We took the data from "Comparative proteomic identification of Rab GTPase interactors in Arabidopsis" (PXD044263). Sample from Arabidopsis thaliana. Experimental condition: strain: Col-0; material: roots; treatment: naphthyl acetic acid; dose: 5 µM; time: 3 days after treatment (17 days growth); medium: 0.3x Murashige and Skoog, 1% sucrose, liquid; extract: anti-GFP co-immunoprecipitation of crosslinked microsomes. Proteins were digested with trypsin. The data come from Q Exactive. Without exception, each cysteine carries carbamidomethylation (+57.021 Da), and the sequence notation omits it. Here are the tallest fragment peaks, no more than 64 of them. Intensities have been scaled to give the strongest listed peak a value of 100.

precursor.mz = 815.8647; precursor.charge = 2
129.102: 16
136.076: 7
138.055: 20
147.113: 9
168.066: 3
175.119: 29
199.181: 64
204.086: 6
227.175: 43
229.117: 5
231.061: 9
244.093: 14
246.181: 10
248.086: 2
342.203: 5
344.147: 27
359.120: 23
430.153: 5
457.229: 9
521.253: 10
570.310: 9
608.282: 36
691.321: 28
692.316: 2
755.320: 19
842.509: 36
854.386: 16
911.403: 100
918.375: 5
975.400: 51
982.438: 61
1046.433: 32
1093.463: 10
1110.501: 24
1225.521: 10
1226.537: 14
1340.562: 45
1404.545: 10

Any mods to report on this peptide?
Yes, the following: oxidation on M9.

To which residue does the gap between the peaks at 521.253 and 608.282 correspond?
gap=87.029; residue=serine (S); residue mass=87.032

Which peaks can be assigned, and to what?
| m/z | ion |
|---|---|
| 175.119 | y_1 +R |
| 521.253 | y_4 +SCV |
| 608.282 | y_5 +S |
| 755.320 | y_6 +M[+15.9949] |
| 918.375 | y_7 +Y |
| 975.400 | y_8 +G |
| 1046.433 | y_9 +A |
| 1404.545 | y_12 +DDQ |
| 227.175 | b_2 +IL |
| 342.203 | b_3 +D |
| 457.229 | b_4 +D |
| 691.321 | y_6-CH4SO |
| 854.386 | y_7-CH4SO |
| 911.403 | y_8-CH4SO |
| 982.438 | y_9-CH4SO |
| 1110.501 | y_10-CH4SO |
| 1225.521 | y_11-CH4SO |
| 1340.562 | y_12-CH4SO |
| 1093.463 | b_10-NH3 |
| 199.181 | a_2 |
| 229.117 | int(LD) |
| 231.061 | int(DD) |
| 244.093 | int(DQ) |
| 344.147 | int(LDD) |
| 359.120 | int(DDQ) |
| 430.153 | int(DDQA) |
| 136.076 | immonium Y |

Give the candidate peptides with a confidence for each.
ILDDQAGYM[+15.9949]SSCVR
Chance of being right: 0.99

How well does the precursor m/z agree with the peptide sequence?
Expected m/z 815.8636; deviation +1.3 ppm.

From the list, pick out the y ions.
y1, y4, y5, y6, y7, y8, y9 and y12.